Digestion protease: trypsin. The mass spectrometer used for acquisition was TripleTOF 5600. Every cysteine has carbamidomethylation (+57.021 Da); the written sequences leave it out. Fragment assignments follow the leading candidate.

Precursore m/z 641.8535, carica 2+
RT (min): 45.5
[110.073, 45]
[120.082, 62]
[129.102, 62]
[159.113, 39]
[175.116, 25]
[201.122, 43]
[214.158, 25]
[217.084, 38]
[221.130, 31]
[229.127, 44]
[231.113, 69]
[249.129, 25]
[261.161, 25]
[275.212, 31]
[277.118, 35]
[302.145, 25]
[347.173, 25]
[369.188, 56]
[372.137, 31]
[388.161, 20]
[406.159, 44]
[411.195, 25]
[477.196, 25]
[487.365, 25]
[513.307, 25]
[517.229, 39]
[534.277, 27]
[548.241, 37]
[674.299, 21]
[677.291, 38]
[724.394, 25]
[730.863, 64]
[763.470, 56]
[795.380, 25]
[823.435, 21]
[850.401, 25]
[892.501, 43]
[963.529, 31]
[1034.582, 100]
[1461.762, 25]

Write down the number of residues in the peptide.
It contains 11 residues.

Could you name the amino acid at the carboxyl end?
Lysine, written K.

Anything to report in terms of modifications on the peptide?
Modifications to report: none.

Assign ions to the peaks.
immonium F (120.082), y1-H2O (129.102), a2 (221.130), b2-H2O (231.113), y2 (275.212), b3-H2O (302.145), int(EFE) (406.159), int(AEFE) (477.196), y4 (487.365), y6 (763.470), y7 (892.501), y9 (1034.582)

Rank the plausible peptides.
FTAAEFEVLKK - 99%

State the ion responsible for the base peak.
You are looking at y9 at m/z 1034.582, which corresponds to the last 9 residues (AAEFEVLKK), charge 1+.

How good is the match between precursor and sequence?
theoretical_mz=641.8557; error=-3.5 ppm.

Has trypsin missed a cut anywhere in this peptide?
1 skipped, after K10.

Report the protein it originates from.
Intraflagellar transport protein 52 homolog (Ift52, Q62559), residues 65 to 75.